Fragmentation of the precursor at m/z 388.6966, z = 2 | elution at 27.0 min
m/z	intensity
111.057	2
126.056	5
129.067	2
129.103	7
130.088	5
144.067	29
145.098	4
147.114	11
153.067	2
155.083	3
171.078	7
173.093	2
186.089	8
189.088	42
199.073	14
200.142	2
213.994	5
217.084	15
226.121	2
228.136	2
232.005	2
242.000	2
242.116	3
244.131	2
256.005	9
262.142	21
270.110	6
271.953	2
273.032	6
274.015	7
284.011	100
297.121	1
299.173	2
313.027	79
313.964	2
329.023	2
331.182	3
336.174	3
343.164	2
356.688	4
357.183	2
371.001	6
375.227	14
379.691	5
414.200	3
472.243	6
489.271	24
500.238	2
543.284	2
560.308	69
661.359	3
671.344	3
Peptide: DTANLDK
Assignment confidence: 0.99
Theoretical neutral mass: 775.3712 Da
Explained intensity: 49%
Backbone bonds with an ion: 6 of 6
Observed mass: 775.379 Da
Order not shown by the fragments: none
Peaks accounted for:
y(1)-H2O 129.103
y(1)-NH3 130.088
internal-TA-CO 145.098
y(1) 147.114
internal-TA-H2O 155.083
internal-TA 173.093
internal-AN 186.089
a(2) 189.088
b(2)-H2O 199.073
internal-NL-CO 200.142
b(2) 217.084
internal-NL 228.136
y(2)-H2O 244.131
y(2) 262.142
b(3)-H2O 270.110
internal-ANL 299.173
y(6)++ 331.182
internal-NLD 343.164
y(3) 375.227
p-H2O++ 379.691
internal-ANLD 414.200
y(4)-NH3 472.243
y(4) 489.271
y(5)-NH3 543.284
y(5) 560.308
y(6) 661.359

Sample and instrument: The sample was obtained from Homo sapiens. Enzyme used for proteolysis: trypsin. The technique used to fragment the peptides was HCD.